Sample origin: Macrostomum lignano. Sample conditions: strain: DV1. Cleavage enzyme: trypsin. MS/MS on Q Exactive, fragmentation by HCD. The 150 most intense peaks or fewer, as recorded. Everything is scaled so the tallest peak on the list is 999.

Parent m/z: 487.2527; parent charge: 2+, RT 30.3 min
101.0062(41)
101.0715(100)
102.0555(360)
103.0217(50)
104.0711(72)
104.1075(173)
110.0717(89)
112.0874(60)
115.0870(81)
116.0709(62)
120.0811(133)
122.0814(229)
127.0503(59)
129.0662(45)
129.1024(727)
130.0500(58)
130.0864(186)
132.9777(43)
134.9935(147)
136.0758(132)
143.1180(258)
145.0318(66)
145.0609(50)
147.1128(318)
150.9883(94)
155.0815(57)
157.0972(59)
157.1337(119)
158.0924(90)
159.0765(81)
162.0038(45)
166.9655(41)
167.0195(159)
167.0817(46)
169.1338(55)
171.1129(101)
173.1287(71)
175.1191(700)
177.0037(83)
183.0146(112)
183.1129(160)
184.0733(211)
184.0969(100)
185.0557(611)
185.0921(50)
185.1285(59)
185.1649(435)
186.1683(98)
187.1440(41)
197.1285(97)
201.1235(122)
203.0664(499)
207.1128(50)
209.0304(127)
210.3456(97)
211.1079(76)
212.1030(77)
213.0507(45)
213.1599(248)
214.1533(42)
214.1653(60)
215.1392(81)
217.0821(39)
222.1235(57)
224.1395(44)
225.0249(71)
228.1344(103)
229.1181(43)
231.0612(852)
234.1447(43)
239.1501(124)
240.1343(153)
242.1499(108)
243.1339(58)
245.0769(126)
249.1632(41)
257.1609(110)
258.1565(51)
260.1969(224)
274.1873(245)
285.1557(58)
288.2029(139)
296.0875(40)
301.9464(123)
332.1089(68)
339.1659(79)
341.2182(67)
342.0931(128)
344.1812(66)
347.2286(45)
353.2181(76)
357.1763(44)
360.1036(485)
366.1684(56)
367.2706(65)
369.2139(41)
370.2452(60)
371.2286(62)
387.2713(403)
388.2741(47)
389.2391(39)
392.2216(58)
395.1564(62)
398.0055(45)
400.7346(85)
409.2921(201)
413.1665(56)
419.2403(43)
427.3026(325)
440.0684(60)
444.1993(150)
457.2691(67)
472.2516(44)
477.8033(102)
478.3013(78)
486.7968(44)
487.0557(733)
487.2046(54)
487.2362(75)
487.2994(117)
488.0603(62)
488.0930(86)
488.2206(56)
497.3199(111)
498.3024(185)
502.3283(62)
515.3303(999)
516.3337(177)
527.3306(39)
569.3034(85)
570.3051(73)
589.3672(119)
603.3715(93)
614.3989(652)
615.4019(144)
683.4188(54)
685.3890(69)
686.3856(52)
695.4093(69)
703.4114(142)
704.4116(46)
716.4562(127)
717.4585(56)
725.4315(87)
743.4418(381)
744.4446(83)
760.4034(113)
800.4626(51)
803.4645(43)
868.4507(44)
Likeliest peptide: DDEVQLVR [0.99]
Monoisotopic mass: 972.4876 Da
Error: +3.3 ppm
Intensity explained: 36%
Bond coverage: 6 of 7
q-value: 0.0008
Neutral mass: 972.491 Da
Residues the ladder does not order: none
Annotation: imm Q (101.0715); imm E (102.0555); imm R-NH3 (112.0874); y1-NH3 (158.0924); y1 (175.1191); a2 (203.0664); b2-H2O (213.0507); b2 (231.0612); y2-NH3 (257.1609); y2 (274.1873); a3 (332.1089); internal EVQ-H2O (339.1659); internal VQL (341.2182); b3-H2O (342.0931); internal EVQ (357.1763); b3 (360.1036); y3-NH3 (370.2452); y3 (387.2713); y3 isotope (388.2741); y4-H2O (497.3199); y4-NH3 (498.3024); y4 (515.3303); y4 isotope (516.3337); y5 (614.3989); y5 isotope (615.4019); y6-H2O (725.4315); y6 (743.4418); y6 isotope (744.4446)